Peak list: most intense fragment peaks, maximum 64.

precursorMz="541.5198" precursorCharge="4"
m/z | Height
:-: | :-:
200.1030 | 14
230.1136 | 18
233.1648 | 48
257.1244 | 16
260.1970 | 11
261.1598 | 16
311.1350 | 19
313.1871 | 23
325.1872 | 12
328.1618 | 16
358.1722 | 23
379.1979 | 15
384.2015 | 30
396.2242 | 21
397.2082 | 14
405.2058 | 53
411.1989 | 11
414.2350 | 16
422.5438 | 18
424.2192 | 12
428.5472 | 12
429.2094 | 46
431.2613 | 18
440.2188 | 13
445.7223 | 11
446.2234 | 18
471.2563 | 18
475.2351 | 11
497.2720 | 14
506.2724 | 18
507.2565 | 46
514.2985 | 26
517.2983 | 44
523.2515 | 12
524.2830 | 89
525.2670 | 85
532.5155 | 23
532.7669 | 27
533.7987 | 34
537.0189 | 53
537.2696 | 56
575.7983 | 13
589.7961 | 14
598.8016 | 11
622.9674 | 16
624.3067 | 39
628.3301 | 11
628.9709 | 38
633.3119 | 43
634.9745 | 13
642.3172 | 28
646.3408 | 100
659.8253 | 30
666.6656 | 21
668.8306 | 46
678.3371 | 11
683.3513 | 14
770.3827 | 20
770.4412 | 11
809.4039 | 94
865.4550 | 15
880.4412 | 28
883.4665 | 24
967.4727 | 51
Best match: FLGHEVSIESPSAYEEQLK [0.99]
Modifications: none
Theoretical neutral mass: 2162.0532 Da
Mass error: -1.4 ppm
Bond coverage: 11 of 18
Protein's organism: Bacillus subtilis
Stretches of unproven order: F1-L2, G3-V6, E9-S10, E16-Q17, L18-K19
Ions assigned: 260.1970 [y2 +LK], 517.2983 [y4 +EQ], 646.3408 [y5 +E], 809.4039 [y6 +Y], 405.2058 [y6++], 880.4412 [y7 +A], 967.4727 [y8 +S], 532.7669 [y9++ +P], 634.9745 [y17+++], 261.1598 [b2 +FL], 683.3513 [b6], 770.3827 [b7 +S], 883.4665 [b8 +I], 598.8016 [b11++ +ESP], 642.3172 [b12++ +S], 628.3301 [y5-H2O], 475.2351 [y8-H2O++], 865.4550 [b8-H2O], 589.7961 [b11-H2O++], 633.3119 [b12-H2O++], 668.8306 [b13-H2O++], 233.1648 [a2], 537.0189 [precursor-H2O++++], 537.2696 [precursor-NH3++++]

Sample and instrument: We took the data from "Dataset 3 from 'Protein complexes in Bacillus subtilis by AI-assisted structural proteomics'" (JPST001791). The sample under study is from Bacillus subtilis subsp. subtilis str. 168. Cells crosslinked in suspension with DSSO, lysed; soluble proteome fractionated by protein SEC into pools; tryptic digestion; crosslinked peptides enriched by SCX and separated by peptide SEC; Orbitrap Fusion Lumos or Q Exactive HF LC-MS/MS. Sample details: strain: 168; material: cells, soluble proteome; treatment: in-cell crosslinking with DSSO; extract: crosslinked peptides enriched by cation exchange and size exclusion chromatography. Digested with trypsin. Acquisition was done on Orbitrap Fusion Lumos.